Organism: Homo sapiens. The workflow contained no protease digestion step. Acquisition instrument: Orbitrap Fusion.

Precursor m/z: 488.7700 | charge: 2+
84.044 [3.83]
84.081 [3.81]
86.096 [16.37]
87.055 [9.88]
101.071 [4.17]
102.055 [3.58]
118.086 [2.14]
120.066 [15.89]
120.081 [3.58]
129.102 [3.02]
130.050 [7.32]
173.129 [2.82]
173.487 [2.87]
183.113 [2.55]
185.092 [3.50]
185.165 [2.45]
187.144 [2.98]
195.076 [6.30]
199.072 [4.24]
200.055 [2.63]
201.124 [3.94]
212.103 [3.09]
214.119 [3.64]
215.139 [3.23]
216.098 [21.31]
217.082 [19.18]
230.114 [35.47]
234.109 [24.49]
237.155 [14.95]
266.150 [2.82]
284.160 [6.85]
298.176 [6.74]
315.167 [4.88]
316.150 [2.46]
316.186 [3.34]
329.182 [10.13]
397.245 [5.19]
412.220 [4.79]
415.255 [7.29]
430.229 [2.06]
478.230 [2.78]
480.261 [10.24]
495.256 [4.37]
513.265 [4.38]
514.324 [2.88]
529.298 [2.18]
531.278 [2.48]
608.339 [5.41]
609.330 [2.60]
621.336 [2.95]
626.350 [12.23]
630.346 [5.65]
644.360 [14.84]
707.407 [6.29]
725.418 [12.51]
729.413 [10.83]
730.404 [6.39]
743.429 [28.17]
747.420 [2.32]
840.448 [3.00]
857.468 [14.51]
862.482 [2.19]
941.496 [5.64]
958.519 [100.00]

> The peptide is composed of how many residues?
Its length is 9 residues.

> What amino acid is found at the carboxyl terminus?
Threonine, i.e. T.

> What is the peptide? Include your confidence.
{"TQVTTLVNT": "very strong"}

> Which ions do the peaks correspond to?
* 84.044 = immonium Q-NH3
* 86.096 = immonium L/I
* 87.055 = immonium N
* 101.071 = immonium Q
* 102.055 = y1-H2O
* 120.066 = y1
* 173.129 = internal-VT-CO
* 183.113 = internal-VT-H2O
* 187.144 = internal-TL-CO
* 201.124 = internal-VT
* 212.103 = b2-H2O
* 214.119 = internal-VN
* 215.139 = internal-TL
* 216.098 = y2-H2O
* 217.082 = y2-NH3
* 230.114 = b2
* 234.109 = y2
* 298.176 = internal-TTL-H2O
* 315.167 = y3-H2O
* 316.150 = y3-NH3
* 316.186 = internal-TTL
* 329.182 = b3
* 412.220 = b4-H2O
* 415.255 = internal-VTTL
* 430.229 = b4
* 480.261 = prec-NH3++
* 513.265 = b5-H2O
* 529.298 = y5-H2O
* 531.278 = b5
* 626.350 = b6-H2O
* 630.346 = y6-H2O
* 644.360 = b6
* 725.418 = b7-H2O
* 729.413 = y7-H2O
* 730.404 = y7-NH3
* 743.429 = b7
* 747.420 = y7
* 840.448 = b8-NH3
* 857.468 = b8

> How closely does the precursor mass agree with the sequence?
The calculated m/z comes out at 488.7691, for an error of +1.8 ppm.

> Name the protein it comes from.
Catenin alpha-1 (CTNNA1, P35221), residues 34 to 42 (other genes whose proteins hold it: 1).

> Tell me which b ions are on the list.
b2, b3, b4, b5, b6, b7 and b8.

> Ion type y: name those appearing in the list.
y1, y2 and y7.